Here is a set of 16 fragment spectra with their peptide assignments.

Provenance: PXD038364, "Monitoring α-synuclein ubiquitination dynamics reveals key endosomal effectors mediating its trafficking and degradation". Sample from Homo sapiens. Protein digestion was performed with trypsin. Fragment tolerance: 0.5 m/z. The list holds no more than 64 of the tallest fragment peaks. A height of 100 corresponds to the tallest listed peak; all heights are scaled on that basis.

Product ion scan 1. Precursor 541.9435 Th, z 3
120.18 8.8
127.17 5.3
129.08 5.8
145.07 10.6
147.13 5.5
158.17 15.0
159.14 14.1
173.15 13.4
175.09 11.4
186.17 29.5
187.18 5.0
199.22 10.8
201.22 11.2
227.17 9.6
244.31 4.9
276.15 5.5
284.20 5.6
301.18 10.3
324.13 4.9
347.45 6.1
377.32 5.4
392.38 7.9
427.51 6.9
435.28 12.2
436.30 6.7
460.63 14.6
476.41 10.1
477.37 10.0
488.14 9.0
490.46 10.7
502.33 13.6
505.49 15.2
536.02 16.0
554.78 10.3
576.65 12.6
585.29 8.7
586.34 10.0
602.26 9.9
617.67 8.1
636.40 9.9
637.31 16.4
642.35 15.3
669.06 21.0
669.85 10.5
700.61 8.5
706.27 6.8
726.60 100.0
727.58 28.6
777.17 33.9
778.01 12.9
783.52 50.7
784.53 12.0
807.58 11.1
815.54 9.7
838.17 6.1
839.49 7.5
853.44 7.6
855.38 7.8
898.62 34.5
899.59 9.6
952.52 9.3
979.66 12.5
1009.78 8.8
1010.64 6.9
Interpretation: ATDC[+125.0477]VGHDVVTLLR (confidence 0.90)
Protein match: Hexokinase-1 (HK1, P19367)
Species: Homo sapiens
Neutral mass: 1622.809 Da
Peak identities:
158.17,y1-NH3
173.15,b2
175.09,y1
201.22,y3^2+
301.18,y5^2+
488.14,a4
502.33,y4
505.49,y9^2+
536.02,precursor-H2O^3+
554.78,y10^2+
669.06,y11^2+ or b12^2+
700.61,y6
726.60,y12^2+
777.17,y13^2+
815.54,y7
952.52,y8

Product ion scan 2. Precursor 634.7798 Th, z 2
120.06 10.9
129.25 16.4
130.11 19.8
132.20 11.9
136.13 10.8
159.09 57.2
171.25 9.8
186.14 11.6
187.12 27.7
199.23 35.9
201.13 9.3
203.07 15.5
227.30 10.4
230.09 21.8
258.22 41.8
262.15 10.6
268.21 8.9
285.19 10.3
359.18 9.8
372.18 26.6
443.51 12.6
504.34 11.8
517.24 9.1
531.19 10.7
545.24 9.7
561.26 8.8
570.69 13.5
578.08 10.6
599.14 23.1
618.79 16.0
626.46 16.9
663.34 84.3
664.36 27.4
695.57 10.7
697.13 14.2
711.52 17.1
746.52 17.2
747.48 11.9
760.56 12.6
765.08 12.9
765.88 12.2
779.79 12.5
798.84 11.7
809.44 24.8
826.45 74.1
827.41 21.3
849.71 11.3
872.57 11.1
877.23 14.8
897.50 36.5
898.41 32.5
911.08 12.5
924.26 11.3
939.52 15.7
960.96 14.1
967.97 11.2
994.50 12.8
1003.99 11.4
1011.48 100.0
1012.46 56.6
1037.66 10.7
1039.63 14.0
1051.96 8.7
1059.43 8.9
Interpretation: AWNAYPYC[+125.0477]R (confidence 0.90)
Neutral mass: 1267.545 Da
Peak identities:
136.13,Imm-Y
159.09,Imm-W
230.09,a2
258.22,b2
372.18,b3
663.34,y4
664.36,y4 iso1
826.45,y5
827.41,y5 iso1
897.50,y6
994.50,y7-NH3
1011.48,y7
1012.46,y7 iso1

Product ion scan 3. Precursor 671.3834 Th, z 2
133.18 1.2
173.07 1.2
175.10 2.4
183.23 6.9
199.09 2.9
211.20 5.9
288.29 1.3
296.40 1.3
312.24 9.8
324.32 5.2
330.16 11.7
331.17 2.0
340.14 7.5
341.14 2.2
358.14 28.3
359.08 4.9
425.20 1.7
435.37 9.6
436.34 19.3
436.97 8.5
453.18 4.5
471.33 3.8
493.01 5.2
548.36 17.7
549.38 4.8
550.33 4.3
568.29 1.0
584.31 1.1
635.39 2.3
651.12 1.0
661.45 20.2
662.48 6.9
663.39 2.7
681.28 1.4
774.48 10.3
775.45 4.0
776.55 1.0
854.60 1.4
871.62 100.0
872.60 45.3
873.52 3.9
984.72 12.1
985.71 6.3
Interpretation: EC[+125.0477]LPLIIFLR (confidence 0.90)
Protein match: Small ribosomal subunit protein eS4, X isoform (RPS4X, P62701)
Species: Homo sapiens
Neutral mass: 1340.752 Da
Peak identities:
175.10,y1
288.29,y2
330.16,a2
340.14,b2-H2O
358.14,b2
359.08,b2 iso1
435.37,y3
436.34,y7^2+
453.18,b3-H2O
471.33,b3
493.01,y8^2+
548.36,y4
549.38,y4 iso1
568.29,b4
661.45,y5
774.48,y6
775.45,y6 iso1
871.62,y7
872.60,y7 iso1
984.72,y8
985.71,y8 iso1

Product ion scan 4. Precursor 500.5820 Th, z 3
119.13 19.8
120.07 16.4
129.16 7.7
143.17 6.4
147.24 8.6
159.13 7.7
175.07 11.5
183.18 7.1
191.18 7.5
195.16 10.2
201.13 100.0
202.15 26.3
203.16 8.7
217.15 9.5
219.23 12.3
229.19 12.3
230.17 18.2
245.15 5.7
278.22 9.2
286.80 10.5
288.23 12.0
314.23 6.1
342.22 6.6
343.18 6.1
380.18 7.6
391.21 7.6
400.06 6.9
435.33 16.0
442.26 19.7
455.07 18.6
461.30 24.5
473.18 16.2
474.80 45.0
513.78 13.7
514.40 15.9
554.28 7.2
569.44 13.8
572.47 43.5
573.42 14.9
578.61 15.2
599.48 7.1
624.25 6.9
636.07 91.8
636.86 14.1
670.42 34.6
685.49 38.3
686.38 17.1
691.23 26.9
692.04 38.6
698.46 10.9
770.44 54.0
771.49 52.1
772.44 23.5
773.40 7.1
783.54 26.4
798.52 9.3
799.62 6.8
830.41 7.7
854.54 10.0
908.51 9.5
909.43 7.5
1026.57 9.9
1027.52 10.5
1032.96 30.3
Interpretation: TQDEC[+125.0477]ILHFLR (confidence 0.90)
Neutral mass: 1498.724 Da
Peak identities:
175.07,y1
230.17,b2
286.80,y4^2+
288.23,y2
400.06,y6^2+
435.33,y3
513.78,y7^2+
554.28,y4-H2O
569.44,y8-H2O^2+
572.47,y4
573.42,y4 iso1
578.61,y8^2+
636.07,y9^2+
685.49,y5
686.38,y5 iso1
798.52,y6
1026.57,y7

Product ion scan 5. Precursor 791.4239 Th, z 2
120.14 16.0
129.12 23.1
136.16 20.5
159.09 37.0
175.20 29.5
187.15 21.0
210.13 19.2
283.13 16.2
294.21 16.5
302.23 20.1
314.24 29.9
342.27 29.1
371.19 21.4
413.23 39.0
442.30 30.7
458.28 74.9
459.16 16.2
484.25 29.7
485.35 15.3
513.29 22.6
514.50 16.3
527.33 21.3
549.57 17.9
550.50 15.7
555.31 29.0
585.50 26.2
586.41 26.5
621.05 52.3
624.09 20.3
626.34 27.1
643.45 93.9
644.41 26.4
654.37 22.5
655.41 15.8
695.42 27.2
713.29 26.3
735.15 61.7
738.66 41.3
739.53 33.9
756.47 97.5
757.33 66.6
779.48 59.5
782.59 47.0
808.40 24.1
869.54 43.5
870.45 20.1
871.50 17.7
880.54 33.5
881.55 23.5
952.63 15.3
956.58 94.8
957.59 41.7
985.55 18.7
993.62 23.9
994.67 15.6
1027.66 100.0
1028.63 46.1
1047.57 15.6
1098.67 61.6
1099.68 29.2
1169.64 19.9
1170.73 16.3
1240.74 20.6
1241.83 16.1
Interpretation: LC[+125.0477]AAAASILGKPADR (confidence 0.90)
Neutral mass: 1580.833 Da
Peak identities:
175.20,y1
314.24,a2
342.27,b2
413.23,b3
458.28,y4
459.16,y4 iso1
484.25,b4
527.33,a5
555.31,b5
585.50,y12^2+
586.41,y5
621.05,y13^2+
626.34,b6
643.45,y6
644.41,y6 iso1
695.42,b7-H2O or b14-H2O^2+
713.29,b7
735.15,y14^2+
756.47,y7
782.59,precursor-H2O^2+
808.40,b8-H2O
869.54,y8
870.45,y8 iso1
956.58,y9
957.59,y9 iso1
1027.66,y10
1028.63,y10 iso1
1098.67,y11
1099.68,y11 iso1
1169.64,y12
1170.73,y12 iso1
1240.74,y13
1241.83,y13 iso1

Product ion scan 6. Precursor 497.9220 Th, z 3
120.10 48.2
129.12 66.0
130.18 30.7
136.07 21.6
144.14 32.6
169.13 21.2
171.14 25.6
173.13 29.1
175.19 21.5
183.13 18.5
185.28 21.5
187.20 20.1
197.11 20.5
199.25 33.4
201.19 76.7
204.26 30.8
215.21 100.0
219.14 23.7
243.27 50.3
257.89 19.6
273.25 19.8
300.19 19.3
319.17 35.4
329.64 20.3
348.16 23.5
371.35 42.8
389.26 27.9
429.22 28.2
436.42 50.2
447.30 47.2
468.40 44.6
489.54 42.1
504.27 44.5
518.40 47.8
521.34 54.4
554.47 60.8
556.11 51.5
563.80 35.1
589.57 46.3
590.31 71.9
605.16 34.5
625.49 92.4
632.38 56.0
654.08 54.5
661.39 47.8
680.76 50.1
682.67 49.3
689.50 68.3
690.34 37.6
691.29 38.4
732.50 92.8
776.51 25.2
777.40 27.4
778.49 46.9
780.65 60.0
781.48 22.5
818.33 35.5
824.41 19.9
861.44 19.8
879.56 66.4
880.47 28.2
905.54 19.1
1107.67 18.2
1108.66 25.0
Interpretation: IEAAC[+125.0477]FATIKDGK (confidence 0.90)
Protein match: Isocitrate dehydrogenase [NAD] subunit alpha, mitochondrial (IDH3A, P50213)
Species: Homo sapiens
Neutral mass: 1490.744 Da
Peak identities:
120.10,Imm-F
129.12,y1-H2O
187.20,y2-NH3
204.26,y2
215.21,a2
243.27,b2
319.17,y3
429.22,y4-H2O
447.30,y4
554.47,y9^2+
625.49,y11^2+
661.39,y6
732.50,y7
879.56,y8
880.47,y8 iso1
1107.67,y9

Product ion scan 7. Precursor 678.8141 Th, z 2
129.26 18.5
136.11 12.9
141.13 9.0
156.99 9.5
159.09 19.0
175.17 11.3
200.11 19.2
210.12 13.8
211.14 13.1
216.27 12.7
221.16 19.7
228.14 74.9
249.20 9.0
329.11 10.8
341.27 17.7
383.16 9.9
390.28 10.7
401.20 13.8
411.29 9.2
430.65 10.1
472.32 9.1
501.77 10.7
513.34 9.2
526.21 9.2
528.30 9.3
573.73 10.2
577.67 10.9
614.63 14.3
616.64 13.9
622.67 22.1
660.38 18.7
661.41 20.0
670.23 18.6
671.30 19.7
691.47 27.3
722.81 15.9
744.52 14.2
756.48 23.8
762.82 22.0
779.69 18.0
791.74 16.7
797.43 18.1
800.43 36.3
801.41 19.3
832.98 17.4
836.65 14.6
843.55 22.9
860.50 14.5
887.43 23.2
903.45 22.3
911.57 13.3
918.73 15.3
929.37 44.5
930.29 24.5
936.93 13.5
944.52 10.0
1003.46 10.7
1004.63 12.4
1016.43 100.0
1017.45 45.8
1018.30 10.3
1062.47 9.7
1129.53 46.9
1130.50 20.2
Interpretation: INISEGNC[+125.0477]PER (confidence 0.90)
Neutral mass: 1355.614 Da
Peak identities:
175.17,y1
200.11,a2
210.12,b2-H2O
228.14,b2
341.27,b3
401.20,y3
411.29,b4-NH3
800.43,y6
801.41,y6 iso1
929.37,y7
930.29,y7 iso1
1016.43,y8
1017.45,y8 iso1
1129.53,y9
1130.50,y9 iso1

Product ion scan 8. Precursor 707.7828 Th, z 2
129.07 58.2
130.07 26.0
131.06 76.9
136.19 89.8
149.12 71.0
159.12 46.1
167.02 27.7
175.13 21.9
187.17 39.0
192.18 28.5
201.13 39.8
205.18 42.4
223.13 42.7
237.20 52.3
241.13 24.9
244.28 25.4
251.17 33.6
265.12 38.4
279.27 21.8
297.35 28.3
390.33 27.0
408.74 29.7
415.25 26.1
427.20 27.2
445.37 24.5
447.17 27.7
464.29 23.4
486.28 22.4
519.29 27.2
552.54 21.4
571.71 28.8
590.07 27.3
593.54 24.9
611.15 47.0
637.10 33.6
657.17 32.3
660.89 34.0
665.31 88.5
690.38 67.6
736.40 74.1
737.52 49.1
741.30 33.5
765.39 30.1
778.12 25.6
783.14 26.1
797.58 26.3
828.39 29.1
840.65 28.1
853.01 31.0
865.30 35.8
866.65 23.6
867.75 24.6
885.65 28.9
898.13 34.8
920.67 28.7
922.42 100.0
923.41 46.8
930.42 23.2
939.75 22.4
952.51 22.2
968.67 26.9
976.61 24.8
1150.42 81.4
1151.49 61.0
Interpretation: YTC[+125.0477]GEAPDYDR (confidence 0.90)
Protein match: Glutathione S-transferase Mu 3 (GSTM3, P21266)
Species: Homo sapiens
Neutral mass: 1413.551 Da
Peak identities:
175.13,y1
237.20,a2
265.12,b2
665.31,y5
736.40,y6
865.30,y7
922.42,y8
923.41,y8 iso1
1150.42,y9
1151.49,y9 iso1

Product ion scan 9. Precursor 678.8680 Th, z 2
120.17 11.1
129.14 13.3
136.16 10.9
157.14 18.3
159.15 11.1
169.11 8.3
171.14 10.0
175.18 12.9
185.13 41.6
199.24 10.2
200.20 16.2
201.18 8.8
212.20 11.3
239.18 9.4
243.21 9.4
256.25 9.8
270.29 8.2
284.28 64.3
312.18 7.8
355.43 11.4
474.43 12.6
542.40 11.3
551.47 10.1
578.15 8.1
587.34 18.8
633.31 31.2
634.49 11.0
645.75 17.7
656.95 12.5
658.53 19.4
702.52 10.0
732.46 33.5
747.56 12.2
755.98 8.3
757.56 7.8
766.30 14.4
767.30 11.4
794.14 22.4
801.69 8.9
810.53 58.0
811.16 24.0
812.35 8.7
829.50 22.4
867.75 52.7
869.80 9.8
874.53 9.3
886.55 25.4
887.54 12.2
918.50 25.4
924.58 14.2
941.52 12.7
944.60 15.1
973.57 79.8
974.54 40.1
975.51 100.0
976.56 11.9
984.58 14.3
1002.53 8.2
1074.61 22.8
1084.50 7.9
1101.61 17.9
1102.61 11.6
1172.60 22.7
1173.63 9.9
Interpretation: LAAQSC[+125.0477]ALSLVR (confidence 0.90)
Protein match: ATP-dependent RNA helicase A (DHX9, Q08211)
Species: Homo sapiens
Neutral mass: 1355.721 Da
Peak identities:
157.14,a2 or y1-H2O
175.18,y1
185.13,b2
256.25,b3 or y2-H2O
474.43,y4
551.47,y9^2+
587.34,y5
658.53,y6
886.55,y7
887.54,y7 iso1
973.57,y8
974.54,y8 iso1
1084.50,y9-NH3
1101.61,y9
1102.61,y9 iso1
1172.60,y10
1173.63,y10 iso1

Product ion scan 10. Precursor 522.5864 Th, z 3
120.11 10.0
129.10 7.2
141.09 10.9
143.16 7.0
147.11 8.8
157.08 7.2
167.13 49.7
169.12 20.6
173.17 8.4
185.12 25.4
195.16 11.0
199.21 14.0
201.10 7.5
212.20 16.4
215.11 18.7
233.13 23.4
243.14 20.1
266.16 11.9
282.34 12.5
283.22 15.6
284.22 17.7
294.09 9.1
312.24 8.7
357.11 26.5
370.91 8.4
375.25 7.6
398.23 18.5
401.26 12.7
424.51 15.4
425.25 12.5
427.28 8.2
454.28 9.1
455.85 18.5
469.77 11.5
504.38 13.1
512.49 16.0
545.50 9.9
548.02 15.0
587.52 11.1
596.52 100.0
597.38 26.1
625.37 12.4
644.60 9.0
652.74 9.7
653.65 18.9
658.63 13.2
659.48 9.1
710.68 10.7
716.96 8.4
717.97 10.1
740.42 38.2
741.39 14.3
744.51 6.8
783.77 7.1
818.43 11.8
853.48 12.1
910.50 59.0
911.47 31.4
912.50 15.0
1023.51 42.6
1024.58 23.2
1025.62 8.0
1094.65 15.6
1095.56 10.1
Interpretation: EMNPALGIDC[+125.0477]LHK (confidence 0.90)
Protein match: T-complex protein 1 subunit epsilon (CCT5, P48643)
Species: Homo sapiens
Neutral mass: 1564.737 Da
Peak identities:
129.10,y1-H2O
147.11,y1
199.21,y3^2+
233.13,a2
243.14,b2-H2O
266.16,y2-H2O
284.22,y2
357.11,b3-H2O or b7^2+
370.91,y5^2+
375.25,b3
398.23,y10^3+
427.28,y6^2+
454.28,b4-H2O
455.85,y7^2+
512.49,y8^2+
548.02,y9^2+
587.52,y10-H2O^2+
596.52,y10^2+
625.37,y4
653.65,y11^2+
710.68,b12^2+ or y12-NH3^2+
740.42,y5
741.39,y5 iso1
853.48,y6
910.50,y7
911.47,y7 iso1
1023.51,y8
1024.58,y8 iso1
1094.65,y9
1095.56,y9 iso1

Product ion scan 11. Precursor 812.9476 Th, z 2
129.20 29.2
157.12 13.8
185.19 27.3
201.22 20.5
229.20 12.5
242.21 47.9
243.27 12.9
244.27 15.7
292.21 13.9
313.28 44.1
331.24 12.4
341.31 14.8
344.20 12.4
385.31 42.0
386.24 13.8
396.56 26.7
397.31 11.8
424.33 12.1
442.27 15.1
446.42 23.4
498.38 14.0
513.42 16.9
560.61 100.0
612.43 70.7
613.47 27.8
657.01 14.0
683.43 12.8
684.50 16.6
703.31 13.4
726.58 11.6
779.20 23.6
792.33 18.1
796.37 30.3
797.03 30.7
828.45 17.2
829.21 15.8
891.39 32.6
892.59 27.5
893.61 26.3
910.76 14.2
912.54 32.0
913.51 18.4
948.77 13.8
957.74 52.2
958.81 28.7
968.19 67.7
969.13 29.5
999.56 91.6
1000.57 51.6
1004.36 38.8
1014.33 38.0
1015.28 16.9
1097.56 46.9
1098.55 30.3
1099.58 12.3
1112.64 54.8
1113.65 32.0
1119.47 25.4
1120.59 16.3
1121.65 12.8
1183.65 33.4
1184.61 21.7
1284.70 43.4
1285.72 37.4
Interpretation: LAGVTALSC[+125.0477]WLPLR (confidence 0.90)
Protein match: Acyl-protein thioesterase 1 (LYPLA1, O75608)
Species: Homo sapiens
Neutral mass: 1623.881 Da
Peak identities:
157.12,y1-H2O or a2
185.19,b2
242.21,b3
313.28,a4
341.31,b4
385.31,y3
386.24,y3 iso1
424.33,b5-H2O
442.27,b5
498.38,y4
513.42,b6
684.50,y5
912.54,y6
913.51,y6 iso1
999.56,y7
1000.57,y7 iso1
1112.64,y8
1113.65,y8 iso1
1183.65,y9
1184.61,y9 iso1
1284.70,y10
1285.72,y10 iso1

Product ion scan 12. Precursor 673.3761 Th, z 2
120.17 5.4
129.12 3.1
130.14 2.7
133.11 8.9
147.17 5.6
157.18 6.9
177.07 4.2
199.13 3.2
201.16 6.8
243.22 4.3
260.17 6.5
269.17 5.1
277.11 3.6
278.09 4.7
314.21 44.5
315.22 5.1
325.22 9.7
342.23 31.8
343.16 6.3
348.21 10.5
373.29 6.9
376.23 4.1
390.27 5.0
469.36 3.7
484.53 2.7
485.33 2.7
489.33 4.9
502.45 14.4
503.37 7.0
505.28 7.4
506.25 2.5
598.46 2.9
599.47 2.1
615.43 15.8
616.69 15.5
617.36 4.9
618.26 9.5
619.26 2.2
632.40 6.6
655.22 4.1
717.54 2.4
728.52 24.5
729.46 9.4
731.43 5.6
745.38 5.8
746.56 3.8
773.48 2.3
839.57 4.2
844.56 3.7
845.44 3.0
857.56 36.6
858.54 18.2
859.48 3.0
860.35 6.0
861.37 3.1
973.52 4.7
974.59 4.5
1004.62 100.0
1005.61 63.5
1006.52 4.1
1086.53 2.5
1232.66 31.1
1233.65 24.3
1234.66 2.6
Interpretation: IC[+125.0477]FELLELLK (confidence 0.90)
Protein match: Splicing factor 3B subunit 1 (SF3B1, O75533)
Species: Homo sapiens
Neutral mass: 1344.738 Da
Peak identities:
120.17,Imm-F
129.12,y1-H2O
147.17,y1
243.22,y2-NH3
260.17,y2
314.21,a2
325.22,b2-NH3
342.23,b2
373.29,y3
485.33,y4-NH3
489.33,b3
502.45,y4
598.46,y5-NH3
615.43,y5
616.69,y9^2+
618.26,b4
619.26,b4 iso1
728.52,y6
729.46,y6 iso1
731.43,b5
839.57,y7-H2O
844.56,b6
857.56,y7
858.54,y7 iso1
973.52,b7
1004.62,y8
1005.61,y8 iso1
1086.53,b8
1232.66,y9
1233.65,y9 iso1

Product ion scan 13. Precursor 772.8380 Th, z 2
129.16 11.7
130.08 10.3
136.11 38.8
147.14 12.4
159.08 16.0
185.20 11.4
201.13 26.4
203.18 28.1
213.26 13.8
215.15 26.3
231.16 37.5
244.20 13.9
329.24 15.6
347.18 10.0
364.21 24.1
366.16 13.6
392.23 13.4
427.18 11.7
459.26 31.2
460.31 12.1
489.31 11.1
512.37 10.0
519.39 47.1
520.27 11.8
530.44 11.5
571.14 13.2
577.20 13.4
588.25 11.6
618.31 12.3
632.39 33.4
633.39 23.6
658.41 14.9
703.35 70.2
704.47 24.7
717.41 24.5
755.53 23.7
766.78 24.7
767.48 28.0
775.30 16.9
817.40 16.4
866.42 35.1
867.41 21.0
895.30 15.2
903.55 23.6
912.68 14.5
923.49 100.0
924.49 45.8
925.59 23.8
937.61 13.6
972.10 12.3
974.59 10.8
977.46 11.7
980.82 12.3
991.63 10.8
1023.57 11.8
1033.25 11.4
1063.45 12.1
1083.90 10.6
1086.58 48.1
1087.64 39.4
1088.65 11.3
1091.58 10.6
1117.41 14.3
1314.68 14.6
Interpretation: TEC[+125.0477]YGYALGDATR (confidence 0.90)
Protein match: Serine/threonine-protein phosphatase 5 (PPP5C, P53041)
Species: Homo sapiens
Neutral mass: 1543.661 Da
Peak identities:
136.11,Imm-Y
203.18,a2
231.16,b2
329.24,y3-H2O
347.18,y3
459.26,b3
460.31,b3 iso1
519.39,y5
520.27,y5 iso1
632.39,y6
703.35,y7
704.47,y7 iso1
866.42,y8
867.41,y8 iso1
895.30,b7-H2O
923.49,y9
924.49,y9 iso1
1086.58,y10
1087.64,y10 iso1
1314.68,y11

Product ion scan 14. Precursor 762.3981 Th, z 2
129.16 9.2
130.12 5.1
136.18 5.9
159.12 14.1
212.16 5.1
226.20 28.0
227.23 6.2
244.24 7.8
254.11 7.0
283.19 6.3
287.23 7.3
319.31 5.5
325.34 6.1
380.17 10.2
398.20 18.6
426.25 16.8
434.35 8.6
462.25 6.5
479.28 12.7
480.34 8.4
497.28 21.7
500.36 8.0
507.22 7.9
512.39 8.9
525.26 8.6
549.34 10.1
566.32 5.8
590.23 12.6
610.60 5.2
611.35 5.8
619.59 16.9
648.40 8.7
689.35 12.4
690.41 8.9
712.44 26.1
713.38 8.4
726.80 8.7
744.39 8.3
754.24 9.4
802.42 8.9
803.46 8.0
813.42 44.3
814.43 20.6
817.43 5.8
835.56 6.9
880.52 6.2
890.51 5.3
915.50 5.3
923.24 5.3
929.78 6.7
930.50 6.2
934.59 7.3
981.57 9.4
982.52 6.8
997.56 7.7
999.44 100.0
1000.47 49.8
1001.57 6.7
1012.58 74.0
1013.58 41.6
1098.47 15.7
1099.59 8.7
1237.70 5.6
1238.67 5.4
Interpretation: ASAGPQPLLVQSC[+125.0477]K (confidence 0.90)
Protein match: Talin-1 (TLN1, Q9Y490)
Species: Homo sapiens
Neutral mass: 1522.782 Da
Peak identities:
129.16,y1-H2O
159.12,b2
212.16,b3-H2O
287.23,b4
462.25,y3
512.39,b6
590.23,y4
619.59,y10^2+
689.35,y5
802.42,y6
817.43,b9-H2O
835.56,b9
915.50,y7
934.59,b10
1012.58,y8
1013.58,y8 iso1
1237.70,y10
1238.67,y10 iso1

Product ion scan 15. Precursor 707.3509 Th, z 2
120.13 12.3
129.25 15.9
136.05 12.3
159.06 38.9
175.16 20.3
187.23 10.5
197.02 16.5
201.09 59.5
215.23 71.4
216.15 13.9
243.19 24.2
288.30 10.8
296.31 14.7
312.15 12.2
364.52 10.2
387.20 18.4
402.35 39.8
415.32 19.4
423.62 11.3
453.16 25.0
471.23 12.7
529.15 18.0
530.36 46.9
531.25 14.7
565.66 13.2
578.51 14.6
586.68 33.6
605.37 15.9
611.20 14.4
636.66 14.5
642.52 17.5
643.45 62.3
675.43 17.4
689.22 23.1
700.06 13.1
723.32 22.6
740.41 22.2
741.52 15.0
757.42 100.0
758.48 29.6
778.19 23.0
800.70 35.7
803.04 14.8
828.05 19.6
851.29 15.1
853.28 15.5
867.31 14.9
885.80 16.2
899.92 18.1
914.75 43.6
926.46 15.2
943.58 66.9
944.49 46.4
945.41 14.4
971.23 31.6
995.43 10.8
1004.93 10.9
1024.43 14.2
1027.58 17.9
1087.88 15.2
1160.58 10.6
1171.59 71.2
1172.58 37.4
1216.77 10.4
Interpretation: EIC[+125.0477]WNLQNIR (confidence 0.90)
Protein match: Serrate RNA effector molecule homolog (SRRT, Q9BXP5)
Species: Homo sapiens
Neutral mass: 1412.687 Da
Peak identities:
159.06,Imm-W
175.16,y1
215.23,a2
243.19,b2
288.30,y2
402.35,y3
453.16,b3-H2O
471.23,b3
530.36,y4
531.25,y4 iso1
586.68,y8^2+
643.45,y5
740.41,y6-NH3
757.42,y6
758.48,y6 iso1
943.58,y7
944.49,y7 iso1
995.43,b7-NH3
1171.59,y8
1172.58,y8 iso1

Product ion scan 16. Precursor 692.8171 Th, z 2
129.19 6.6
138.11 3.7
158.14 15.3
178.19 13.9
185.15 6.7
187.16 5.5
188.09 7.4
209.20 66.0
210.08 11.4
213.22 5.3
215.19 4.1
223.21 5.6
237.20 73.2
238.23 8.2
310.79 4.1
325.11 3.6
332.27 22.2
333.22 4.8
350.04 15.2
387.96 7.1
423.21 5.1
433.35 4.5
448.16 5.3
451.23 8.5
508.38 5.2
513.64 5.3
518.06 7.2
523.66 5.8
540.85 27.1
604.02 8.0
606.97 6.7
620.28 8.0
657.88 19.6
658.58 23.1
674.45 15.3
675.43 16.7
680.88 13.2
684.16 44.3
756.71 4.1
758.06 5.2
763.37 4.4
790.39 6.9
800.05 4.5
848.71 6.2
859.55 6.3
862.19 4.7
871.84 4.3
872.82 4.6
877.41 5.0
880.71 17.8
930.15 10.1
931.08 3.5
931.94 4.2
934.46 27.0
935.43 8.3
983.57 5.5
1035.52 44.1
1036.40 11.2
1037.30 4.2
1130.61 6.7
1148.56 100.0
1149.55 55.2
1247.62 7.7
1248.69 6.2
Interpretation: HVLTGSADNSC[+125.0477]R (confidence 0.90)
Protein match: Eukaryotic translation initiation factor 3 subunit I (EIF3I, Q13347)
Species: Homo sapiens
Neutral mass: 1383.620 Da
Peak identities:
158.14,y1-NH3
209.20,a2
237.20,b2
332.27,b3-H2O
350.04,b3
423.21,a4
433.35,b4-H2O
451.23,b4
508.38,b5
684.16,precursor-H2O^2+
763.37,b8-H2O
790.39,y6
934.46,y8
935.43,y8 iso1
1035.52,y9
1036.40,y9 iso1
1130.61,y10-H2O
1148.56,y10
1149.55,y10 iso1
1247.62,y11
1248.69,y11 iso1